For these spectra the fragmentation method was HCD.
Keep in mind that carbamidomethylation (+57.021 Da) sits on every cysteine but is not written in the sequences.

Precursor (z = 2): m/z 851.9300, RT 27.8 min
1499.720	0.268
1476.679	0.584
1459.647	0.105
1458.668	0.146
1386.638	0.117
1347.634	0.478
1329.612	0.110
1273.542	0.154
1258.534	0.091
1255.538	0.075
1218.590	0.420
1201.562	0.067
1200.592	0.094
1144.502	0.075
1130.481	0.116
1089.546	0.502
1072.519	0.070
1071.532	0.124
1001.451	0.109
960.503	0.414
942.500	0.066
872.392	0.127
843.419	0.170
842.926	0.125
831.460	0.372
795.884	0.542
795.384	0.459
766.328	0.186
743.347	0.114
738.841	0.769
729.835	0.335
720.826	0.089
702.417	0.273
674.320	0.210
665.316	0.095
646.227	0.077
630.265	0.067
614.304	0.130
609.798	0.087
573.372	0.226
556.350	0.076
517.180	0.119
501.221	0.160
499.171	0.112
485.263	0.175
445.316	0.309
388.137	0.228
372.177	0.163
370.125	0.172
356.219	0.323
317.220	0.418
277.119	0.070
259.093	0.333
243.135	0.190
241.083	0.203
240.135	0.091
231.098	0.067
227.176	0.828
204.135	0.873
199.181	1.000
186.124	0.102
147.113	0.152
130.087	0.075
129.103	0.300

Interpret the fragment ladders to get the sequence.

A neutral mass of 1701.845 Da follows from the precursor at m/z 851.9300 with charge 2+.

The y ladder begins at 19.018 (water plus a proton) and is read from the C-terminus:
y1 147.113: +128.095 = K
y2 204.135: +57.022 = G
y3 317.220: +113.085 = L/I
y4 445.316: +128.096 = K
y5 573.372: +128.056 = Q
y6 702.417: +129.045 = E
y7 831.460: +129.043 = E
y8 960.503: +129.043 = E
y9 1089.546: +129.043 = E
y10 1218.590: +129.044 = E
y11 1347.634: +129.044 = E
y12 1476.679: +129.045 = E
Last y -> MH+ (whole peptide): 226.17 = a gap consistent with L/I + L/I

Take a proton (1.007) as the start and read the b series from the N-terminus:
b2 227.176: +226.169 = a gap consistent with L/I + L/I
b3 356.219: +129.043 = E
b4 485.263: +129.044 = E
b5 614.304: +129.041 = E
b6 743.347: +129.043 = E
b7 872.392: +129.045 = E
b9 1130.481: +258.089 = a gap consistent with E + E
b10 1258.534: +128.053 = Q
b11 1386.638: +128.104 = K
b12 1499.720: +113.082 = L/I
Last b ion to MH+ minus water: 185.12 = a gap, perhaps G + K

Partial sequence: <226.169>EEEEEEEQKLGK. Each L may be isoleucine.

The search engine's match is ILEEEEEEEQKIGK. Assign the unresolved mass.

IL accounts for the 226.169 gap (calc. 226.168).
Peptide mass: 1701.831 Da (calculated).

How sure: 0.90
Fragment matches: 147.113 = y1, 204.135 = y2, 317.220 = y3, 445.316 = y4, 573.372 = y5, 702.417 = y6, 831.460 = y7, 960.503 = y8, 1089.546 = y9, 1218.590 = y10, 609.798 = y10^2+, 1347.634 = y11, 674.320 = y11^2+, 1476.679 = y12, 738.841 = y12^2+, 795.384 = y13^2+, 227.176 = b2, 356.219 = b3, 485.263 = b4, 614.304 = b5, 743.347 = b6, 872.392 = b7, 1130.481 = b9, 1258.534 = b10, 1386.638 = b11, 1499.720 = b12, 129.103 = y1-H2O, 130.087 = y1-NH3, 186.124 = y2-H2O, 556.350 = y5-NH3, 942.500 = y8-H2O, 1071.532 = y9-H2O, 1072.519 = y9-NH3, 1201.562 = y10-NH3, 1329.612 = y11-H2O, 665.316 = y11-H2O^2+, 1458.668 = y12-H2O, 1459.647 = y12-NH3, 729.835 = y12-H2O^2+, 199.181 = a2, 842.926 = precursor-H2O^2+, 843.419 = precursor-NH3^2+, 231.098 = int EE-CO, 241.083 = int EE-H2O, 243.135 = int LE, 259.093 = int EE, 370.125 = int EEE-H2O, 372.177 = int LEE, 388.137 = int EEE, 501.221 = int LEEE, 517.180 = int EEEE, 795.884 = y13^2+ isotope